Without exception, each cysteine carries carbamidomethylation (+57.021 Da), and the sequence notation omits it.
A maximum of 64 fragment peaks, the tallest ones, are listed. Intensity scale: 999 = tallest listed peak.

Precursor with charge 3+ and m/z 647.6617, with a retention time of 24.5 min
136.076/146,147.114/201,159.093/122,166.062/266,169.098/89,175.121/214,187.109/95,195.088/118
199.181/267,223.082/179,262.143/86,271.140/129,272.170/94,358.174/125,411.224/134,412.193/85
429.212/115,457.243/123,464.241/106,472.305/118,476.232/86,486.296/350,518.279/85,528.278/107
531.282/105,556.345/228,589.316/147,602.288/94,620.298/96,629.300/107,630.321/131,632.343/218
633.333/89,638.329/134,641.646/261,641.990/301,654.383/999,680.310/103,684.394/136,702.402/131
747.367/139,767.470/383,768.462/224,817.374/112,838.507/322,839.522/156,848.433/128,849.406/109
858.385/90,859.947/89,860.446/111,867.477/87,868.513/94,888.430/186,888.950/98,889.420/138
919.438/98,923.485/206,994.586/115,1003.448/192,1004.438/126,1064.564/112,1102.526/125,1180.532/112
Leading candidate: [Formyl]-HGPVGLLHVDAHTDTTDK
Reliability: probable
Theoretical neutral mass: 1939.9388 Da
Error: +12.6 ppm
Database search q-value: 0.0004
Organism: Homo sapiens
Residues whose order the peaks leave open: P3-G5, T13-D14
Ion assignments:
y1 +K	147.114
y2 +D	262.143
y4 +TT	464.241
y6 +TD	680.310
y7 +H	817.374
y8 +A	888.430
y9 +D	1003.448
y10 +V	1102.526
y11++ +H	620.298
y16++	859.947
b1 +[Formyl]-H	166.062
b2 +G	223.082
b5 +PVG	476.232
b6 +L	589.316
b7 +L	702.402
b7-H2O	684.394
b8-H2O++	411.224
b10-H2O++	518.279
a2	195.088
precursor-H2O+++	641.646
precursor-NH3+++	641.990
y16++ 13C	860.446

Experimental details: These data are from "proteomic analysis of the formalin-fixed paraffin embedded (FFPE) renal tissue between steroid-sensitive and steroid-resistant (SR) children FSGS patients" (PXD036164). The sample was obtained from Homo sapiens. Sample conditions: material: kidney biopsy, formalin-fixed paraffin-embedded; clinical group: focal segmental glomerulosclerosis (children). enzyme=trypsin. Instrument used: Q Exactive HF. Fragmentation used: HCD.